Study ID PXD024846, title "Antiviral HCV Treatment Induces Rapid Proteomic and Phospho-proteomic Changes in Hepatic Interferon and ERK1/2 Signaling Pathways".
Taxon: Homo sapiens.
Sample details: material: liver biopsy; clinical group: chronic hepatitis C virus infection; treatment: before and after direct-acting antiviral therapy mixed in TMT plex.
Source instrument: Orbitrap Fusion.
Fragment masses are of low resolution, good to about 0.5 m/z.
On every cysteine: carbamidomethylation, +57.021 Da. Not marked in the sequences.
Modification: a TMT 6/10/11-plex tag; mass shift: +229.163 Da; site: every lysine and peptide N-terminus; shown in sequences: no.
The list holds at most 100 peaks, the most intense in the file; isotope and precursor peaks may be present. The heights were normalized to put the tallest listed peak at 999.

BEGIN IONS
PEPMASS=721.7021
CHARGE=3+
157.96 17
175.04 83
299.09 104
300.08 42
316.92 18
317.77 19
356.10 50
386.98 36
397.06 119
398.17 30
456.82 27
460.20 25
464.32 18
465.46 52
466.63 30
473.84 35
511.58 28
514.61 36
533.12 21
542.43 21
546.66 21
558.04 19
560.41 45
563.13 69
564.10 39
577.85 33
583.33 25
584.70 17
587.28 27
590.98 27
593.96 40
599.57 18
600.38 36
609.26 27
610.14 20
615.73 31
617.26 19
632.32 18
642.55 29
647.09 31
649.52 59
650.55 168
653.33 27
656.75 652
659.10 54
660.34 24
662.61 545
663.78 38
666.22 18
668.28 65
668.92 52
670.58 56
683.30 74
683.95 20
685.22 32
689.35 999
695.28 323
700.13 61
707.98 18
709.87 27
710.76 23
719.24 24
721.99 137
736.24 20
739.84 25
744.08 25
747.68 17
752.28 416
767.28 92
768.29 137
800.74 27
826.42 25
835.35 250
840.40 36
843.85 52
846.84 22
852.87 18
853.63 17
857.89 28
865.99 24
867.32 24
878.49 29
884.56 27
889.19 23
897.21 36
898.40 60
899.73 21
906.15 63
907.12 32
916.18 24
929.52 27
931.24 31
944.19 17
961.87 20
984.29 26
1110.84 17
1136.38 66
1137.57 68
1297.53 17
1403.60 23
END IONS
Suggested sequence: S[Phospho]PS[Phospho]PLRGNVVPSPLPTR
Assignment confidence: very high, 99%
Alternative assignments: none in contention
Monoisotopic mass: 2162.0853 Da
Mass error: -0.4 ppm
From protein: Calcium-regulated heat-stable protein 1 (CARHSP1, Q9Y2V2)
Measured neutral mass: 2162.084 Da
Residues the ladder does not order: P4-V9, P11-S12, P13-T16
What each peak is:
175.04 → y1
583.33 → y5
767.28 → y7
752.28 → y14^2
835.35 → y15^2
397.06 → b1
1297.53 → b9
563.13 → b3-H3PO4
929.52 → b6-H3PO4
600.38 → b9-H3PO4^2
846.84 → b14-H3PO4^2
689.35 → prec-H3PO4^3
398.17 → b1 isotope